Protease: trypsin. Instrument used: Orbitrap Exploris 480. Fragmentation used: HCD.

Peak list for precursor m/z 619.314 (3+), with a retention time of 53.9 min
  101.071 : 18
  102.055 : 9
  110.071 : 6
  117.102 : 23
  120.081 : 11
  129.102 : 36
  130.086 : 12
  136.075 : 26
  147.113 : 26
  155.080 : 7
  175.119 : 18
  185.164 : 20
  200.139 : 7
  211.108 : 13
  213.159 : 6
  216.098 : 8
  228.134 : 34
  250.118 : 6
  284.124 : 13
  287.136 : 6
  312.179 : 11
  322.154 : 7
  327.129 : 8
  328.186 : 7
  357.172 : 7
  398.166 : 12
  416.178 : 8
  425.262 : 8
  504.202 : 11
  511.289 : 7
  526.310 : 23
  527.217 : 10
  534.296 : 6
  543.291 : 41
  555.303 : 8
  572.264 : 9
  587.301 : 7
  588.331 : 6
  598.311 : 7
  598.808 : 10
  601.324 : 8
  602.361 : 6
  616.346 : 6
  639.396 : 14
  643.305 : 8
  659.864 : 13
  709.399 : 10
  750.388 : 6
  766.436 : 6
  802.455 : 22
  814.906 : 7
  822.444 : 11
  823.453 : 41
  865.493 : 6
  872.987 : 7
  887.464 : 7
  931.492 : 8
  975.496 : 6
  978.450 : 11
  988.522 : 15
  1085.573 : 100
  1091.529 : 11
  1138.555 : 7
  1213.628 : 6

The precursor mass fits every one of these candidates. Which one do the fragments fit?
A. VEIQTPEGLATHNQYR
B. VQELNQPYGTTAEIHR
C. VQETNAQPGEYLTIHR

The peptide is VQETNAQPGEYLTIHR (C). Per candidate, the matched b and y ions number 1 for A, 7 for B and 17 for C.

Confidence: very high
Explained peaks: 101.071: imm Q, 102.055: imm E, 110.071: imm H, 136.075: imm Y, 155.080: int. PG, 175.119: y1, 200.139: a2, 211.108: b2-NH3, 216.098: int. TN, 228.134: b2, 284.124: int. PGE, 287.136: int. TNA, 312.179: y2, 357.172: b3, 416.178: int. ETNA, 425.262: y3, 526.310: y4, 543.291: y9^2, 572.264: b5, 598.311: y10-H2O^2, 598.808: y10-NH3^2, 639.396: y5, 643.305: b6, 750.388: y13^2, 802.455: y6, 814.906: y14^2, 931.492: y7, 988.522: y8, 1085.573: y9, 1213.628: y10